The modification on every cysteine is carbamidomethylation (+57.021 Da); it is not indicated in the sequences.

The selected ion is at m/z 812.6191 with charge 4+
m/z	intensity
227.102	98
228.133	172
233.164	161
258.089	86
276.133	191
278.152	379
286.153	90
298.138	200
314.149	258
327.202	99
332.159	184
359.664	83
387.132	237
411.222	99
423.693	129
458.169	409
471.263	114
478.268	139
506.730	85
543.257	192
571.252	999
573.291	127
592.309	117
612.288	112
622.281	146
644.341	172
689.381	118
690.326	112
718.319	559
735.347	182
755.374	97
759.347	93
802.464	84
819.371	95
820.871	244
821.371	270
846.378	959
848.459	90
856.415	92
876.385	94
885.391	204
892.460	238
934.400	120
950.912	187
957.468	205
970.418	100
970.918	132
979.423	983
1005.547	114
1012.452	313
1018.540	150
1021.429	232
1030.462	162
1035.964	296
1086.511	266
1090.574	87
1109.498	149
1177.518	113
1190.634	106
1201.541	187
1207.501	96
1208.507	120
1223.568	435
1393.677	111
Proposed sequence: CPEALFQPSFLGMESCGIHETTYNSIMK (near certain, 98%)
Monoisotopic mass: 3246.4494 Da
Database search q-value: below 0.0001
Residues whose order the peaks leave open: C1-P2, P8-S9, S15-C16, G17-I18, S25-I26, M27-K28
Peaks accounted for:
* 227.102 = internal PE
* 258.089 = b2
* 276.133 = internal FQ
* 278.152 = y2
* 298.138 = internal PEA
* 314.149 = internal PSF-H2O
* 332.159 = internal PSF
* 387.132 = b3
* 411.222 = internal PEAL
* 458.169 = b4
* 478.268 = y4
* 543.257 = a5
* 571.252 = b5
* 592.309 = y5
* 612.288 = y10^2+
* 690.326 = a6
* 718.319 = b6
* 755.374 = y6
* 820.871 = y14^2+
* 821.371 = y14^2+ M+1
* 846.378 = b7
* 856.415 = y7
* 876.385 = y15-H2O^2+
* 885.391 = y15^2+
* 950.912 = y16^2+
* 957.468 = y8
* 970.418 = y17-H2O^2+
* 970.918 = y17-NH3^2+
* 979.423 = y17^2+
* 1012.452 = b9-H2O
* 1030.462 = b9
* 1035.964 = y18^2+
* 1086.511 = y9
* 1109.498 = y19^2+
* 1201.541 = y21^2+
* 1223.568 = y10
* 1393.677 = y12
Looks chimeric with: NPWGQVEWTGAWSDDSQQWR (3+), giving y6 819.371, y7 934.400, y8 1021.429, y9 1207.501

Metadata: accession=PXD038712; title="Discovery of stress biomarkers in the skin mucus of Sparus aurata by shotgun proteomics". Species sampled: Sparus aurata. The digestion used trypsin. What were the spectra measured on? Q Exactive.